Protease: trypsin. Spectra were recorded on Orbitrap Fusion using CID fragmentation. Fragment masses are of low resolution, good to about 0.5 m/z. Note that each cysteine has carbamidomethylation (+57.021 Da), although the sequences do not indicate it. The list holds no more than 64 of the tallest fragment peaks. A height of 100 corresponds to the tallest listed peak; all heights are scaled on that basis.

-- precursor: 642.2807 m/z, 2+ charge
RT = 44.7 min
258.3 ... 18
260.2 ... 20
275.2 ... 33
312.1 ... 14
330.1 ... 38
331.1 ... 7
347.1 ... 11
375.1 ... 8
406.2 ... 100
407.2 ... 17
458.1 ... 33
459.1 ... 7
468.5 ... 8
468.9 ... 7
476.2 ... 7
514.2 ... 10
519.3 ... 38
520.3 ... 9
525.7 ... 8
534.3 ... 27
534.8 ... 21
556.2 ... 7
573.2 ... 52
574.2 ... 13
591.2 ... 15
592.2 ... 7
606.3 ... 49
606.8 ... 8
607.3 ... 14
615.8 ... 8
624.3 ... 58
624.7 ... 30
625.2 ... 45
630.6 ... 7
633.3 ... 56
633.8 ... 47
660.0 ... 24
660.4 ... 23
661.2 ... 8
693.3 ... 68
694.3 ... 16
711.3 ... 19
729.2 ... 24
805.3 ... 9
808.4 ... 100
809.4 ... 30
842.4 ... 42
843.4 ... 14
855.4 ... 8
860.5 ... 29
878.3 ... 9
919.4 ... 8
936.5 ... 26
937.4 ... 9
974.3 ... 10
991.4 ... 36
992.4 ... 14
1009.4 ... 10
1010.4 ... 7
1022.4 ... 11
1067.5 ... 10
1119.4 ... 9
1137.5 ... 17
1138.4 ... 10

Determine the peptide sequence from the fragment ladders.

Neutral mass 1282.547 Da (precursor m/z 642.2807, 2+).

y-ion ladder, read starting at the C-terminus, from H2O plus a proton (19.018):
y2 275.2: +256.2 = possibly K/Q + K/Q
y3 406.2: +131.0 = M
y4 519.3: +113.1 = L/I
y5 606.3: +87.0 = S
y6 693.3: +87.0 = S
y7 808.4: +115.1 = D
y8 936.5: +128.1 = K/Q
y9 1067.5: +131.0 = M
From the final y ion to the whole peptide (MH+): 216.1 = possibly D + T, or E + S (order not shown)

b series, read from the N-terminus, starting from a proton (1.007):
b 476.2: +475.2 = unidentified residues
b 591.2: +115.0 = D
b 878.3: +287.1 = possibly M + R, or T + W (order not shown)
b 1009.4: +131.1 = M
b 1137.5: +128.1 = K/Q
End of the b ladder to MH+ - H2O: 128.0 = K/Q

These singly charged ions give only part of the sequence: (216.1 Da)M(K/Q)DSSLM(K/Q)(K/Q). Each L may be isoleucine.

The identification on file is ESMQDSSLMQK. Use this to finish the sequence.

216.1 = ES (calculated 216.075)
The whole peptide comes to 1282.553 Da, against 1282.547 measured.

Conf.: 99%
Peak labels:
y2	275.2
b3-H2O	330.1
y6^2+	347.1
y3	406.2
y3 iso1	407.2
b4-H2O	458.1
y8^2+	468.9
b4	476.2
y4	519.3
y4 iso1	520.3
y9^2+	534.3
b5-H2O	573.2
b5-H2O iso1	574.2
b5	591.2
b5 iso1	592.2
y5	606.3
parent-H2O^2+	633.3
y6	693.3
y6 iso1	694.3
y7	808.4
y7 iso1	809.4
b8	878.3
y8-NH3	919.4
y8	936.5
y8 iso1	937.4
b9-H2O	991.4
b9-H2O iso1	992.4
b9	1009.4
b9 iso1	1010.4
y9	1067.5
b10-H2O	1119.4
b10	1137.5
b10 iso1	1138.4